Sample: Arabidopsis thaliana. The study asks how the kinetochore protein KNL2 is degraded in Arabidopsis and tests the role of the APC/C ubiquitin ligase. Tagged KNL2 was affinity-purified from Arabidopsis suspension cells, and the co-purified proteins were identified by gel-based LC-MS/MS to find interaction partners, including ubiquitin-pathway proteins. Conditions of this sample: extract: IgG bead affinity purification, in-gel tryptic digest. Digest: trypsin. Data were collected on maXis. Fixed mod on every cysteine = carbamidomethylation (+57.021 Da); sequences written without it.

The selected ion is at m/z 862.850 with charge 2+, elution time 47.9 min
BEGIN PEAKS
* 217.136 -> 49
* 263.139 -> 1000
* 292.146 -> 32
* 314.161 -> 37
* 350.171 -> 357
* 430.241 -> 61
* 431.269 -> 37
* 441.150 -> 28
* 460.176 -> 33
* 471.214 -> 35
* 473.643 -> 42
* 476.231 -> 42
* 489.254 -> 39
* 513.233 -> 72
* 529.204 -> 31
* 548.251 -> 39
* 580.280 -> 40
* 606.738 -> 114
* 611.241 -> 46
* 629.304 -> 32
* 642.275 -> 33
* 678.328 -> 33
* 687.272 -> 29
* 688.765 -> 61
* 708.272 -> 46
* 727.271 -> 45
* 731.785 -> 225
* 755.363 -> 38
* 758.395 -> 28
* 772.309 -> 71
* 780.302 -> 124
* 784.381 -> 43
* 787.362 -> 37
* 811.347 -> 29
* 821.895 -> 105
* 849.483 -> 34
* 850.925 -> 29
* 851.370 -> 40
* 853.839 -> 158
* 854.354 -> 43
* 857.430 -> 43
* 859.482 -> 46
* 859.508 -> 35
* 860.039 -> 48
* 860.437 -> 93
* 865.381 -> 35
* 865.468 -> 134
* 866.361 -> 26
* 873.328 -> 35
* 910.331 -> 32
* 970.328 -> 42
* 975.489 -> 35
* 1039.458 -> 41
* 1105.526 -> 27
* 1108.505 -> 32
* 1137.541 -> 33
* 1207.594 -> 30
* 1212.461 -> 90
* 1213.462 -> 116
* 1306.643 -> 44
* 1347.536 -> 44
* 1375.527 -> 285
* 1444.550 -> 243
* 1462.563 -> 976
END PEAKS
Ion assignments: y(2) +PF (263.14), y(3) +S (350.17), y(4) +Y (513.23), y(5) +E (642.28), y(6) +L (755.36), b(5) (611.24), b(8) +DDE (970.33), b(10) +LE (1212.46), b(10)(2+) (606.74), b(11) +Y (1375.53), b(12) +S (1462.56), b(12)(2+) (731.79), b(13)(2+) +P (780.30), b(12)-H2O (1444.55), a(11) (1347.54), p-H2O(2+) (853.84), b(10) 13C (1213.46)
Top hit: KDDDHDDELEYSPF
Probability correct: 0.99
Alternatives: -
Molecular formula: C74H101N17O31
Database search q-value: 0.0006
Observed mass: 1723.685 Da